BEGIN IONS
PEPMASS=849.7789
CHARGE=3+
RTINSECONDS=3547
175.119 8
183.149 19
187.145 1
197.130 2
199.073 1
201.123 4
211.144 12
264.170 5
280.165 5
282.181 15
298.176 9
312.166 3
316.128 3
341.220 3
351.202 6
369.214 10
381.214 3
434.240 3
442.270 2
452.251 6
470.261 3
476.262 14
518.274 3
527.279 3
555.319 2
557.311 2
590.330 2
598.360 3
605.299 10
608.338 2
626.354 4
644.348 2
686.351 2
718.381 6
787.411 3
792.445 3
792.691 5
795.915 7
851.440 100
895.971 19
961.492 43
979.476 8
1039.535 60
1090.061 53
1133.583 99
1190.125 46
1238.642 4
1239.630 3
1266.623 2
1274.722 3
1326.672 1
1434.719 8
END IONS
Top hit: APLSTGVMSLRPASISSSSLSSQQR (firm)
Formula: C105H183N33O38S
Theoretical neutral mass: 2546.3122 Da
Explained intensity: 76%
Bond coverage: 16 of 24
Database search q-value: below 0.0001
Source protein: Homologous recombination OB-fold protein (Hrob, Q32P12)
Protein positions: 87-111
Protein's organism: Mus musculus
Stretches of unproven order: S9-L10, P12-A13, S14-S16, S22-Q24
Explained peaks:
y(1)	175.12
internal PL-CO	183.15
internal LS	201.12
internal PL	211.14
b(3)-H2O	264.17
internal PLS-H2O	280.17
b(3)	282.18
internal PLS	298.18
a(4)	341.22
b(4)-H2O	351.20
b(4)	369.21
b(5)-H2O	452.25
b(5)	470.26
y(4)	518.27
b(6)	527.28
b(11)++	557.31
a(7)	598.36
y(5)	605.30
b(7)-H2O	608.34
b(7)	626.35
y(6)	718.38
y(7)-H2O	787.41
y(15)++	795.92
y(17)++	895.97
y(18)++	961.49
y(9)	979.48
y(20)++	1039.54
y(21)++	1090.06
y(22)++	1133.58
y(23)++	1190.13
y(24)++	1238.64
y(12)	1266.62
y(14)	1434.72

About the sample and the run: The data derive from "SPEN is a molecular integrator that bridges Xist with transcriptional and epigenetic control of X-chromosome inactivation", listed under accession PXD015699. The sample under study is from Mus musculus. The sample: material: nuclear extract; extract: GFP-trap immunoprecipitate. Protein cleavage by trypsin. Fragmentation by HCD; spectra measured on Q Exactive HF-X.